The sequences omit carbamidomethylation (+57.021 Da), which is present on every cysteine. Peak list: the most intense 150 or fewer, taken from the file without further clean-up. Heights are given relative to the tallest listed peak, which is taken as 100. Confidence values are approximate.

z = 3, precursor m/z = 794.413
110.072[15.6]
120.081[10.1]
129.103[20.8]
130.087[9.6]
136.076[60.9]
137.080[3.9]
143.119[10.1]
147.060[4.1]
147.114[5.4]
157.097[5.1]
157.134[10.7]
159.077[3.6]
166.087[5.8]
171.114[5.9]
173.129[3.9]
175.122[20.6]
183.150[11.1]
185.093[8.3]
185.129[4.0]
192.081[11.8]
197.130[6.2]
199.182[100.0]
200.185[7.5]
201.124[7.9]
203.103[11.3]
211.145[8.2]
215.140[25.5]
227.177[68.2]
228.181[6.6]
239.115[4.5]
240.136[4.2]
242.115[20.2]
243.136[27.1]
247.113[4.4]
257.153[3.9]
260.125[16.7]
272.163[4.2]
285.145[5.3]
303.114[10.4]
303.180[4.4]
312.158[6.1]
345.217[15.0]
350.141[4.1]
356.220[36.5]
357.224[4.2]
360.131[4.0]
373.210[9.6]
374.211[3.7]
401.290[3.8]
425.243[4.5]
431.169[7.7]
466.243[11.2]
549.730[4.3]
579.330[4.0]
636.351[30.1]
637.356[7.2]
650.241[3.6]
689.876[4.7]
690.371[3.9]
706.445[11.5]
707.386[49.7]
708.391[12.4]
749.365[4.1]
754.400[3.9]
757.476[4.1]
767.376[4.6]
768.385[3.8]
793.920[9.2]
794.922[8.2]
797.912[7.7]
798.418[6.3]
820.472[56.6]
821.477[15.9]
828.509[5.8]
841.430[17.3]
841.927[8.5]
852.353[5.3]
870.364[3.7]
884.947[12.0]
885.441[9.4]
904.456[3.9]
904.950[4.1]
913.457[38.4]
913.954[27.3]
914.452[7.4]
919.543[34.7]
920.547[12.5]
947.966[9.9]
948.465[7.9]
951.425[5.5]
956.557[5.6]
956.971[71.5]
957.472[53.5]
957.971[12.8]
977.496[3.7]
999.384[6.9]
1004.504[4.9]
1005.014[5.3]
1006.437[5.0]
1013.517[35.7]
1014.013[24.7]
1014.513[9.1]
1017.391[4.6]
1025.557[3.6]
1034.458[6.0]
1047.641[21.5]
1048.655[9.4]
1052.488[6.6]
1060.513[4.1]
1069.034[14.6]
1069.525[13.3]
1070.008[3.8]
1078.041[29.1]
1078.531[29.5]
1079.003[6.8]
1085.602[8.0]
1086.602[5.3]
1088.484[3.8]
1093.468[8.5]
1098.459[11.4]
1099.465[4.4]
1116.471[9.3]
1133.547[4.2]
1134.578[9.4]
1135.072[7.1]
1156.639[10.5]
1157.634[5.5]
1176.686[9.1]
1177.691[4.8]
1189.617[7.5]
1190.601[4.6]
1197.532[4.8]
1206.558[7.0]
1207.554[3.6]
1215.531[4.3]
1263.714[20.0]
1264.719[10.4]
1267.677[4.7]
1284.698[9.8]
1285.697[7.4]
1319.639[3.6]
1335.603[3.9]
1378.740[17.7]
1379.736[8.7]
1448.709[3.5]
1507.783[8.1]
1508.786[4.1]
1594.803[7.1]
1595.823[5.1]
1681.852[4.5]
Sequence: ILELSGSSSEDSEKVIAGLYQR
Match confidence: 0.99
Could also be: none found
Formula: C102H169N27O38
Theoretical neutral mass: 2380.2122 Da
Cleavages seen: 21 of 21
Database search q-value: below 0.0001
Species: Homo sapiens
Order not fixed by the main ion series: none
Assigned peaks: 136.076: imm. Y, 137.080: imm. Y isotope, 143.119: int(GL-CO), 157.134: int(IA-CO), 171.114: int(GL), 173.129: int(LS-CO), 175.122: y1, 185.129: int(IA), 199.182: a2, 200.185: a2 isotope, 201.124: int(LS), 215.140: int(LE-CO), 227.177: b2, 228.181: b2 isotope, 243.136: int(LE), 303.180: y2, 356.220: b3, 357.224: b3 isotope, 466.243: y3, 579.330: y4, 636.351: y5, 637.356: y5 isotope, 689.876: y12 2+, 707.386: y6, 708.391: y6 isotope, 754.400: y13 2+, 797.912: y14 2+, 798.418: y14 2+ isotope, 820.472: y7, 821.477: y7 isotope, 841.430: y15 2+, 841.927: y15 2+ isotope, 884.947: y16 2+, 885.441: y16 2+ isotope, 904.456: y17-H2O 2+, 904.950: y17-H2O 2+ isotope, 913.457: y17 2+, 913.954: y17 2+ isotope, 914.452: y17 2+ 2nd isotope, 919.543: y8, 920.547: y8 isotope, 947.966: y18-H2O 2+, 948.465: y18-H2O 2+ isotope, 956.971: y18 2+, 957.472: y18 2+ isotope, 957.971: y18 2+ 2nd isotope, 1004.504: y19-H2O 2+, 1005.014: y19-H2O 2+ isotope, 1013.517: y19 2+, 1014.013: y19 2+ isotope, 1014.513: y19 2+ 2nd isotope, 1047.641: y9, 1069.034: y20-H2O 2+, 1078.041: y20 2+, 1134.578: y21 2+, 1135.072: y21 2+ isotope, 1176.686: y10, 1177.691: y10 isotope, 1263.714: y11, 1264.719: y11 isotope, 1378.740: y12, 1379.736: y12 isotope, 1507.783: y13, 1508.786: y13 isotope, 1594.803: y14, 1681.852: y15

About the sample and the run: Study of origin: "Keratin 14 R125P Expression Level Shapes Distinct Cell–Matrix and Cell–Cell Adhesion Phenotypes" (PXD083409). The sample comes from Homo sapiens. Sample details: material: integrin adhesion complexes from keratinocytes; time: 72 h culture; extract: DTBP-crosslinked integrin adhesion complex isolation, in-gel trypsin digestion. enzyme=trypsin. The data come from Q Exactive HF.